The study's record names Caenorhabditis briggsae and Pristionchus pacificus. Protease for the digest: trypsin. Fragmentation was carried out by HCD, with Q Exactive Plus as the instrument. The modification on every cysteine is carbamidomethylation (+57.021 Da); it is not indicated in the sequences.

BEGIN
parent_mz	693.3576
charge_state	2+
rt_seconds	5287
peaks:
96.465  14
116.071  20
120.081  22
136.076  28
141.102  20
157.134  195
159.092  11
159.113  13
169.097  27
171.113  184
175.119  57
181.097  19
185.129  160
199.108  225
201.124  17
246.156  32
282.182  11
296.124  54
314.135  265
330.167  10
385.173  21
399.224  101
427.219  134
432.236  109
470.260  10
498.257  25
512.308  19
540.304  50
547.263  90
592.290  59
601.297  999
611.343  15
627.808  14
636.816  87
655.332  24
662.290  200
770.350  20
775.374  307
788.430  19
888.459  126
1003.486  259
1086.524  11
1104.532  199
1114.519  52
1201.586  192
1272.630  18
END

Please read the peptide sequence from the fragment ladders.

For precursor m/z 693.3576 and charge 2+: neutral mass 1384.701 Da.

y series, C-terminal end first, starting from the mass of water plus a proton (19.018):
y1 175.119: +156.101 = R
y2 246.156: +71.037 = A
y3 432.236: +186.080 = W
y4 547.263: +115.027 = D
y5 662.290: +115.027 = D
y6 775.374: +113.084 = L/I
y7 888.459: +113.085 = L/I
y8 1003.486: +115.027 = D
y9 1104.532: +101.046 = T
y10 1201.586: +97.054 = P
y11 1272.630: +71.044 = A
From the last y ion to the intact peptide (MH+): 113.08 = L/I

b ions in order from the N-terminus, measured from a proton (1.007):
b2 185.129: +184.122 = perhaps A + L/I (order unknown)
b3 282.182: +97.053 = P
b5 498.257: +216.075 = perhaps D + T, or E + S (order unknown)
b6 611.343: +113.086 = L/I

Assigned peptide IAPTDILDDWAR, theoretical mass 1384.699 Da. The masses do not tell L from I, so that choice is not read from the ladders.

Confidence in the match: 99%
Ion assignments: 601.297 is y10²⁺, 775.374 is y6, 314.135 is internal-PTD, 1003.486 is y8, 199.108 is internal-PT, 662.290 is y5, 1104.532 is y9, 157.134 is a2, 1201.586 is y10, 171.113 is internal-PT-CO, 185.129 is b2, 427.219 is internal-PTDI, 888.459 is y7, 432.236 is y3, 547.263 is y4, 636.816 is y11²⁺, 592.290 is y10-H2O²⁺, 175.119 is y1, 296.124 is internal-PTD-H2O, 540.304 is internal-PTDIL, 246.156 is y2, 169.097 is internal-AP, 498.257 is b5, 655.332 is internal-PTDILD, 385.173 is internal-APTD, 141.102 is internal-AP-CO, 181.097 is internal-PT-H2O, 1272.630 is y11, 611.343 is b6, 627.808 is y11-H2O²⁺, 159.092 is imm W, 1086.524 is y9-H2O, 282.182 is b3, 470.260 is a5, 330.167 is internal-TDI